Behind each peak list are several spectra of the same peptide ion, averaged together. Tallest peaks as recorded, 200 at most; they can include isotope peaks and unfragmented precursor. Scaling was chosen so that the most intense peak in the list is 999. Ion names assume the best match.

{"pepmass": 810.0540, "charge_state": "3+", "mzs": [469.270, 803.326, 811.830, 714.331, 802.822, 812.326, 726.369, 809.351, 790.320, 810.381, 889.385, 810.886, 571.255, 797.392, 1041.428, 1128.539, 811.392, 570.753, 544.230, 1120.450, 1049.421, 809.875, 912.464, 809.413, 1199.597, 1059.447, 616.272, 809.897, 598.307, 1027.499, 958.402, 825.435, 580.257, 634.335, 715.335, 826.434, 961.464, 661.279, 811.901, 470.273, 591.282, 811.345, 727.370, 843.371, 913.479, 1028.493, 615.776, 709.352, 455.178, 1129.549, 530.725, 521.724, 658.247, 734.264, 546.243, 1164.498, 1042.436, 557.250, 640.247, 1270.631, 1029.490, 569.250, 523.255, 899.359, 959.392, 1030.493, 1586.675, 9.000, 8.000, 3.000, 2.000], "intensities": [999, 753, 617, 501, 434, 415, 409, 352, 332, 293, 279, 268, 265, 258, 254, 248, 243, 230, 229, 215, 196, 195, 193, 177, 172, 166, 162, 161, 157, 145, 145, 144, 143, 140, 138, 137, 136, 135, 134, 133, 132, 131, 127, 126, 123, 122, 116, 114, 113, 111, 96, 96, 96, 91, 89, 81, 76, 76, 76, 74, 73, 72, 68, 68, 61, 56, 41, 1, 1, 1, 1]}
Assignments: 469.270 (y4+), 714.331 (b9+), 726.369 (y6+), 1041.428 (b12-H2O+), 1128.539 (y10+), 544.230 (b7+), 912.464 (y8+), 1059.447 (b12+), 598.307 (y5+), 1027.499 (y9+), 958.402 (b11+), 825.435 (y7+), 715.335 (b9+ iso1), 826.434 (y7+ iso1), 470.273 (y4+ iso1), 591.282 (y11-H2O++), 727.370 (y6+ iso1), 913.479 (y8+ iso1), 1028.493 (y9+ iso1), 709.352 (y6-NH3+), 455.178 (b6-H2O+), 1129.549 (y10+ iso1), 1042.436 (b12-H2O+ iso1), 1270.631 (y12+), 1029.490 (y9+ iso2), 959.392 (b11+ iso1), 1030.493 (y9+ iso3), 1586.675 (b18-NH3+)
Possible peptides:
* AASN[Deamidated]GAAAVDETVAATDSVQEPPQK (confidence 0.99)
Mods: deamidation on N4
Elemental formula: C100H162N28O42
Intensity explained: 40%
Cleavages seen: 12 of 24

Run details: Sampled organism(s): Zea mays. Acquired with CID fragmentation.